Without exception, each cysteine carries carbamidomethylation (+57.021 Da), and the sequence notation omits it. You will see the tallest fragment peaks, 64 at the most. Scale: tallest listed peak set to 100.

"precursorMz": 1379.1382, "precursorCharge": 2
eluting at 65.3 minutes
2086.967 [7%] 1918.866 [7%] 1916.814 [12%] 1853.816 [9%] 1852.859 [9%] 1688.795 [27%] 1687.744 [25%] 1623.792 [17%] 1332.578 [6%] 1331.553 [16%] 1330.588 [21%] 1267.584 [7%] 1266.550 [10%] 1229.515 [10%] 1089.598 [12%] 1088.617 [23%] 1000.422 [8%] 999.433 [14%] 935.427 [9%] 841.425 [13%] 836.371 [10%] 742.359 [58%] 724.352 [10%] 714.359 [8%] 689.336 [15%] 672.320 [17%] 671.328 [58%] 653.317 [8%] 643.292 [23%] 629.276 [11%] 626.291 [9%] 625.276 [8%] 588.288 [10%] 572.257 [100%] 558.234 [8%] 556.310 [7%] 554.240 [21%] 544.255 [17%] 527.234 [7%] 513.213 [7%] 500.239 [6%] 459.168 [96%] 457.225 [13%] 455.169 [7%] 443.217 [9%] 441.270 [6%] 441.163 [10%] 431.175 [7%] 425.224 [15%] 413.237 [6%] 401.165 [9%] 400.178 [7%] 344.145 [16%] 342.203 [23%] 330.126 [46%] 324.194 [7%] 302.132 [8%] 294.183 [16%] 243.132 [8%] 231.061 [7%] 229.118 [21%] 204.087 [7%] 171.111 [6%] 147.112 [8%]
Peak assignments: [(147.11, "y1"), (171.11, "VA internal"), (229.12, "VE internal"), (231.06, "b2"), (294.18, "y2"), (302.13, "a3"), (324.19, "VEL-18 internal"), (330.13, "b3"), (342.20, "VEL internal"), (344.15, "DVE internal"), (413.24, "ELVA internal"), (425.22, "y3"), (431.18, "a4"), (441.16, "b4-18"), (441.27, "VELV internal"), (459.17, "b4"), (554.24, "b5-18"), (572.26, "b5"), (588.29, "y4"), (653.32, "b6-18"), (671.33, "b6"), (689.34, "y5"), (724.35, "b7-18"), (742.36, "b7"), (836.37, "y6"), (841.43, "b8"), (999.43, "y7"), (1229.52, "y9"), (1330.59, "y10"), (1687.74, "y13"), (1916.81, "y15"), (2086.97, "y17")]
Peptide call: DDVELVAVNDPFITTEYM(+15.99)TYMFK [secure, 99%]
Mods: oxidation on M18; Chemical formula: C125H185N25O41S2; Error: +0.6 ppm; Intensity explained: 66%; Neutral mass: 2756.262 Da; Order taken from the database: N9-D10, P11-I13, T15-E16

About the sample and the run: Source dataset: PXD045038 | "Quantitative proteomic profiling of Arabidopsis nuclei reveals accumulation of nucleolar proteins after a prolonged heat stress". The sample originates from Arabidopsis thaliana. The study asks how heat stress changes the nuclear proteome of Arabidopsis seedlings. Nuclei were isolated from 15-day-old Col-0 seedlings at 22 °C, after 37 °C for 4 h or 24 h, and after 24 h recovery at 22 °C, with three biological replicates each, and analysed by label-free quantification. The sample: strain: Col-0; material: seedling nuclei; time: 15-day-old seedlings; medium: MS medium with 1% sucrose; extract: nuclear protein extract. Digestion of the proteins employed trypsin. Tandem mass spectra were obtained on Q Exactive Plus.